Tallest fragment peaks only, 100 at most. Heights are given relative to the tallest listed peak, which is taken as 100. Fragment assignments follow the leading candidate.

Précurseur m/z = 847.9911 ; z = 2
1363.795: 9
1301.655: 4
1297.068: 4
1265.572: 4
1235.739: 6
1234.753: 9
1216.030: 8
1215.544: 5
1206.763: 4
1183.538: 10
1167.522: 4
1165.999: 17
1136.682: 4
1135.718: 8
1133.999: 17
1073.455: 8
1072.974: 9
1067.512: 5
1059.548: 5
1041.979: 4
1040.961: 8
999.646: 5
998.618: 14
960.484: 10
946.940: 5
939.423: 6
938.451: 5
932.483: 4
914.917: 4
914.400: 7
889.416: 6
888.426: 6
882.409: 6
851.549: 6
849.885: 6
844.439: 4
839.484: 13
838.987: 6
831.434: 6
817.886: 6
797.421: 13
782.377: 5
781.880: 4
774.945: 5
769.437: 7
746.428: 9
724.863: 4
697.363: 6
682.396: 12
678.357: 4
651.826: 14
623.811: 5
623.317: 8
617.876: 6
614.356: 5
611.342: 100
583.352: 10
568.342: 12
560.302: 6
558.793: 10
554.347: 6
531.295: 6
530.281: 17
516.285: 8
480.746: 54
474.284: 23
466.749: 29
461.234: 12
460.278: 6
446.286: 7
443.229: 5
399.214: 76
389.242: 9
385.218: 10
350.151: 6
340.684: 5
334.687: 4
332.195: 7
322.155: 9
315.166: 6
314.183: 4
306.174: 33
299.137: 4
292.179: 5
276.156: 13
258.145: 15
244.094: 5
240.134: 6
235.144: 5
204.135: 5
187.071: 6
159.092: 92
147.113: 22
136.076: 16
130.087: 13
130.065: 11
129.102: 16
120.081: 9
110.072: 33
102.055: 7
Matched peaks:
102.06,imm E
110.07,imm H
120.08,imm F
129.10,y(1)-H2O
130.09,y(1)-NH3
147.11,y(1)
204.14,y(2)
314.18,y(3)-H2O
315.17,y(3)-NH3
332.20,y(3)
443.23,y(4)-H2O
461.23,y(4)
554.35,b(5)
560.30,y(5)
568.34,b(10)^2+
617.88,b(11)^2+
682.40,b(12)^2+
697.36,y(6)
746.43,b(13)^2+
774.95,b(14)^2+
838.99,parent-H2O^2+
839.48,parent-NH3^2+
844.44,y(7)
851.55,b(8)
998.62,b(9)
1234.75,b(11)
1363.80,b(12)
Best match: VNLARLALFHVEQGK
Probability correct: 99%
Modifications: none; Precursor error: +2.9 ppm; Matched intensity: 23%; Taxon: Mus musculus
Probable co-eluting peptide: RAFVHWYVGEGMEEGEFSEAREDM(+15.99)AALEK [z=4] - y(2) 276.16, y(3) 389.24, y(4) 460.28, b(4) 474.28, b(5) 611.34, y(6) 678.36, b(6) 797.42, b(7) 960.48

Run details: Species: Mus musculus. Recorded for this sample: strain: C57BL/10J; extract: SDS lysate, MED FASP LysC and trypsin digest. Protein cleavage by trypsin. Peptides were fragmented with HCD and the spectra were recorded on Q Exactive HF.